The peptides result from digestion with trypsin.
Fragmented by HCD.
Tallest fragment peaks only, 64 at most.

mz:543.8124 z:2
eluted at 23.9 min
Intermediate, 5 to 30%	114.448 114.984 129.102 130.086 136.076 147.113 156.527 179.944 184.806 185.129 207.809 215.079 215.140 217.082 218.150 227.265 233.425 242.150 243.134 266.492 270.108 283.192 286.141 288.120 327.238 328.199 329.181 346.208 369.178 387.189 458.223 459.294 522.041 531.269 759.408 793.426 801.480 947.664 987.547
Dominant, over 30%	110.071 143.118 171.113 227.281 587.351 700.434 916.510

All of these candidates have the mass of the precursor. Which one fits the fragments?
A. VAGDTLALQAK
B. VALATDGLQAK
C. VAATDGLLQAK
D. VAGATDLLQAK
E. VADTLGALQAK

VADTLGALQAK, listed as E. Matched b and y ions: 7 for A, 7 for B, 9 for C, 7 for D and 12 for E.

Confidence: 0.99
Assignments:
y(1)-H2O 129.102
y(1)-NH3 130.086
a(2) 143.118
y(1) 147.113
b(2) 171.113
internal-AL 185.129
internal-TL 215.140
internal-DT 217.082
y(2) 218.150
internal-LQ 242.150
internal-ADT-H2O 270.108
b(3) 286.141
internal-ADT 288.120
y(3)-H2O 328.199
y(3)-NH3 329.181
y(3) 346.208
b(4)-H2O 369.178
b(4) 387.189
y(4) 459.294
y(6) 587.351
y(7) 700.434
y(8) 801.480
y(9) 916.510
y(10) 987.547